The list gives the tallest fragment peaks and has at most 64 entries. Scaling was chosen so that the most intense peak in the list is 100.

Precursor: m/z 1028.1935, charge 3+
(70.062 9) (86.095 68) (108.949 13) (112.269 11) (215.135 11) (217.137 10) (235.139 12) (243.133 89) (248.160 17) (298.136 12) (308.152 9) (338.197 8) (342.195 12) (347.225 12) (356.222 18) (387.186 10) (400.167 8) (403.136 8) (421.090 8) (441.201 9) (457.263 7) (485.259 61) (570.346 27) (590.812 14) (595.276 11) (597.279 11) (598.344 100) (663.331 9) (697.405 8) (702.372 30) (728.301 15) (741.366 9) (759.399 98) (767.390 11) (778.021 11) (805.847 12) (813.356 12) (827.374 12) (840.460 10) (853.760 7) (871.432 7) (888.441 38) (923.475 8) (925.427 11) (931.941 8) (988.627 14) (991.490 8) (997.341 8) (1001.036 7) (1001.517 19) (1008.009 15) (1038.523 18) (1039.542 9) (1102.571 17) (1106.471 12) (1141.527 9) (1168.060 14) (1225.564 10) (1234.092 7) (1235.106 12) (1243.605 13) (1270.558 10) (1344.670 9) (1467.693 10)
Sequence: IEIEIPDEVSAEVSNLELTIEGPNGSVTK
P(correct): 90%
Mods: none
Calculated mass: 3081.5605 Da
Intensity explained: 57%
Protein match: Large ribosomal subunit protein uL6 (rplF, I3R7P3)
Location: 4-32
Protein's organism: Haloferax mediterranei
Neutral mass: 3081.559 Da
Order not shown by the fragments: I1-E2, P6-V9, S10-L18, P23-S26, T28-K29
Fragment assignments:
(70.062 9)[?] (86.095 68)[immonium L/I] (108.949 13)[?] (112.269 11)[?] (215.135 11)[a2] (217.137 10)[?] (235.139 12)[?] (243.133 89)[b2] (248.160 17)[y2] (298.136 12)[?] (308.152 9)[?] (338.197 8)[?] (342.195 12)[?] (347.225 12)[y3] (356.222 18)[b3] (387.186 10)[int(EVSA)] (400.167 8)[?] (403.136 8)[?] (421.090 8)[?] (441.201 9)[?] (457.263 7)[a4] (485.259 61)[b4] (570.346 27)[a5] (590.812 14)[?] (595.276 11)[?] (597.279 11)[?] (598.344 100)[b5] (663.331 9)[?] (697.405 8)[?] (702.372 30)[y7] (728.301 15)[?] (741.366 9)[?] (759.399 98)[y8] (767.390 11)[?] (778.021 11)[?] (805.847 12)[?] (813.356 12)[?] (827.374 12)[?] (840.460 10)[?] (853.760 7)[?] (871.432 7)[?] (888.441 38)[y9] (923.475 8)[?] (925.427 11)[?] (931.941 8)[?] (988.627 14)[?] (991.490 8)[?] (997.341 8)[?] (1001.036 7)[?] (1001.517 19)[y10] (1008.009 15)[?] (1038.523 18)[b9] (1039.542 9)[?] (1102.571 17)[y11] (1106.471 12)[?] (1141.527 9)[?] (1168.060 14)[?] (1225.564 10)[?] (1234.092 7)[?] (1235.106 12)[?] (1243.605 13)[?] (1270.558 10)[?] (1344.670 9)[?] (1467.693 10)[?]

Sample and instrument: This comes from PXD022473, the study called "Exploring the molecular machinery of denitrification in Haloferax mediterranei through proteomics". The sample under study is from Haloferax mediterranei ATCC 33500. Sample conditions: strain: R-4 (ATCC 33500); material: membrane fraction (detergent micelles); genotype: wild type; treatment: anaerobic with 50 mM nitrate (denitrifying); time: 6 days anaerobic incubation; medium: 20% salt water with 0.5% yeast extract; extract: Triton X-100 solubilised membrane proteins; method: reversed-phase peptide LC, positive ESI QTOF, Auto MS/MS. Proteins were subjected to digestion with trypsin. Fragmentation: CID.